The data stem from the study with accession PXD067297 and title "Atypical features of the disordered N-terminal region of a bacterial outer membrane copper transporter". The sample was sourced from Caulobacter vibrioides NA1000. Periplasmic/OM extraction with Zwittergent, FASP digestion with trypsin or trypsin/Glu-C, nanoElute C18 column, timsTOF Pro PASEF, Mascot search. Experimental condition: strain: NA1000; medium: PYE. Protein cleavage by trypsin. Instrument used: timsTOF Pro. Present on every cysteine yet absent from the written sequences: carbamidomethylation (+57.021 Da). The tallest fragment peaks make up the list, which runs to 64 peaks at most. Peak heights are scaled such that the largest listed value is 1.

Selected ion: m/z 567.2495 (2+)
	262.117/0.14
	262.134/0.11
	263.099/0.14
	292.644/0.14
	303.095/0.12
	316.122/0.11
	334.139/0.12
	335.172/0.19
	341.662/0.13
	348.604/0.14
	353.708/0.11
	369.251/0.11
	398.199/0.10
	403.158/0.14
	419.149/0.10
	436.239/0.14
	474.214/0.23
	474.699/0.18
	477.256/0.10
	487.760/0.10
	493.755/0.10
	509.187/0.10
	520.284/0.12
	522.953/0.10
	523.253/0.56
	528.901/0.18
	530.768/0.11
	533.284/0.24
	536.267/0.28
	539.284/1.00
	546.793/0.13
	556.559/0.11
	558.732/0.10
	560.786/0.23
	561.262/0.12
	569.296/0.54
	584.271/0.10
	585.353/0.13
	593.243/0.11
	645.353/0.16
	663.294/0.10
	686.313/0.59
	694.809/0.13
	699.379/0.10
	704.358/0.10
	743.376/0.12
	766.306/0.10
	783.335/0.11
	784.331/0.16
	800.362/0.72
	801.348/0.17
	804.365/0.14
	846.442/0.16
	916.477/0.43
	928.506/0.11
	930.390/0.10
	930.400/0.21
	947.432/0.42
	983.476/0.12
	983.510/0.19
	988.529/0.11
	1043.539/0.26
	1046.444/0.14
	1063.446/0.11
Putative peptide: ADFNYSTGMK
Estimated confidence: confident
PTMs: none
Formula: C49H72N12O17S
Calculated mass: 1132.4859 Da
Error: -1.3 ppm
Bond coverage: 5 of 9
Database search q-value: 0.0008
Precursor neutral mass: 1132.484 Da
Cleavage: one end was not made by the enzyme
Residues the ladder does not order: A1-D2, S6-T7, G8-K10
Annotation:
	262.117/0.14 (unassigned)
	262.134/0.11 (y5++)
	263.099/0.14 (unassigned)
	292.644/0.14 (unassigned)
	303.095/0.12 (unassigned)
	316.122/0.11 (unassigned)
	334.139/0.12 (b3)
	335.172/0.19 (y3)
	341.662/0.13 (unassigned)
	348.604/0.14 (unassigned)
	353.708/0.11 (unassigned)
	369.251/0.11 (unassigned)
	398.199/0.10 (unassigned)
	403.158/0.14 (unassigned)
	419.149/0.10 (unassigned)
	436.239/0.14 (unassigned)
	474.214/0.23 (y8++)
	474.699/0.18 (unassigned)
	477.256/0.10 (unassigned)
	487.760/0.10 (unassigned)
	493.755/0.10 (unassigned)
	509.187/0.10 (unassigned)
	520.284/0.12 (unassigned)
	522.953/0.10 (unassigned)
	523.253/0.56 (y5)
	528.901/0.18 (unassigned)
	530.768/0.11 (unassigned)
	533.284/0.24 (unassigned)
	536.267/0.28 (unassigned)
	539.284/1.00 (unassigned)
	546.793/0.13 (unassigned)
	556.559/0.11 (unassigned)
	558.732/0.10 (precursor-NH3++)
	560.786/0.23 (unassigned)
	561.262/0.12 (unassigned)
	569.296/0.54 (unassigned)
	584.271/0.10 (unassigned)
	585.353/0.13 (unassigned)
	593.243/0.11 (b5-H2O)
	645.353/0.16 (unassigned)
	663.294/0.10 (unassigned)
	686.313/0.59 (y6)
	694.809/0.13 (unassigned)
	699.379/0.10 (unassigned)
	704.358/0.10 (unassigned)
	743.376/0.12 (unassigned)
	766.306/0.10 (unassigned)
	783.335/0.11 (y7-NH3)
	784.331/0.16 (unassigned)
	800.362/0.72 (y7)
	801.348/0.17 (unassigned)
	804.365/0.14 (unassigned)
	846.442/0.16 (unassigned)
	916.477/0.43 (unassigned)
	928.506/0.11 (unassigned)
	930.390/0.10 (unassigned)
	930.400/0.21 (y8-NH3)
	947.432/0.42 (y8)
	983.476/0.12 (unassigned)
	983.510/0.19 (unassigned)
	988.529/0.11 (unassigned)
	1043.539/0.26 (unassigned)
	1046.444/0.14 (unassigned)
	1063.446/0.11 (unassigned)